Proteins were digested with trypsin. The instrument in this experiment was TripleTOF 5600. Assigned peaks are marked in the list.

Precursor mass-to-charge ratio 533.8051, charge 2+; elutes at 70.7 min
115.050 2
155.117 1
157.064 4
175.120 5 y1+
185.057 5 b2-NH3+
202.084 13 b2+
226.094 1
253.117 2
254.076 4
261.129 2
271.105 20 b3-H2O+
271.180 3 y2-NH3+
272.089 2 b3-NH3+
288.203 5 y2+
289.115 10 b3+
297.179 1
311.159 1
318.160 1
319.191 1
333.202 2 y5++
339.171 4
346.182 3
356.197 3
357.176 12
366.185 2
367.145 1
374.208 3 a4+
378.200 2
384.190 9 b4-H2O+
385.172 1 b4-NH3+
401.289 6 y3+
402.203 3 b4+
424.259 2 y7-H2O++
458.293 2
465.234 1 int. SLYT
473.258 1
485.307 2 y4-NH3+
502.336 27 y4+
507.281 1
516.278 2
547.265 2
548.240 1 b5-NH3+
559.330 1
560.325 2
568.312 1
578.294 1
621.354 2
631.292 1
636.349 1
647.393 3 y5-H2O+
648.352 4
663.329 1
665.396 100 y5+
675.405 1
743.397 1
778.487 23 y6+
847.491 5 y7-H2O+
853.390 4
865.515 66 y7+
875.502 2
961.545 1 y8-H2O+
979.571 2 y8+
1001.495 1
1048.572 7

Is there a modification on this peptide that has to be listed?
No, nothing to report.

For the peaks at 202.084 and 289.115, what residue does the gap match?
The interval measures 87.031 and matches serine (S), residue mass 87.032.

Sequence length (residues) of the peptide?
Residues: 9.

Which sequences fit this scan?
SNSLYTILR (99%)